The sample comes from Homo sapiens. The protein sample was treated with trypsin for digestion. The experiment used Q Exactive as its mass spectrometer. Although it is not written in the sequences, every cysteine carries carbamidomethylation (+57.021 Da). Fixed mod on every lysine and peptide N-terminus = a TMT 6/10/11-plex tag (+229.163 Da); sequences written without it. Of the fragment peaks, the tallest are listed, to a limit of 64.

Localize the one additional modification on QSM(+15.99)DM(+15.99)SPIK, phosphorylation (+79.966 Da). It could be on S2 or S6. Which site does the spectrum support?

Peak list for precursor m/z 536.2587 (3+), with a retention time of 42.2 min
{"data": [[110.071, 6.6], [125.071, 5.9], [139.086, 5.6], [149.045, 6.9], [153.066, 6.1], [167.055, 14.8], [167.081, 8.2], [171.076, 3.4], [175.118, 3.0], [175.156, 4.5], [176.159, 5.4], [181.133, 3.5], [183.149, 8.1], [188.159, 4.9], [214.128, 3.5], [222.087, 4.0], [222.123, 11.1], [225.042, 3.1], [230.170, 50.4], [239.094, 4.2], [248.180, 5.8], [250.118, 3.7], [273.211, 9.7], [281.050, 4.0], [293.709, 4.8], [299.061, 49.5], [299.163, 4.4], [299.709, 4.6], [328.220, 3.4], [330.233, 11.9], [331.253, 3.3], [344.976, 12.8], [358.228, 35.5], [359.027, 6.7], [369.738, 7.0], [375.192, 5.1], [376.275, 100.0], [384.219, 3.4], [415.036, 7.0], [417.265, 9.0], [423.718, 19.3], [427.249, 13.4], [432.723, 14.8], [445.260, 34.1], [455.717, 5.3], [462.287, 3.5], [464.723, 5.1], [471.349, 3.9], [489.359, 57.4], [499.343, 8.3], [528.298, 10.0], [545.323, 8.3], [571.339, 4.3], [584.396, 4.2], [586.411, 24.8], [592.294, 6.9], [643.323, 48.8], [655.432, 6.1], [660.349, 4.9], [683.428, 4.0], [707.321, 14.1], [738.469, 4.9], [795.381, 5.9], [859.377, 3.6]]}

Fits S6, not S2: b2 at 445.260, b3 at 592.294 and b4 at 707.321. The modification is on S6: QSM(+15.99)DM(+15.99)S(+79.97)PIK.

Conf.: confident
Marked peaks: y1 376.28; y2 489.36; cleaved tag 230.17; b4-CH4SO 643.32; b1 358.23; b2 445.26; y3 586.41; b4 707.32; b2-H2O 427.25; a1 330.23; b3-CH4SO 528.30; a2 417.27; b3 592.29; y4-H3PO4 655.43; y3(2+) 293.71; y2-H2O 471.35; y4-H3PO4(2+) 328.22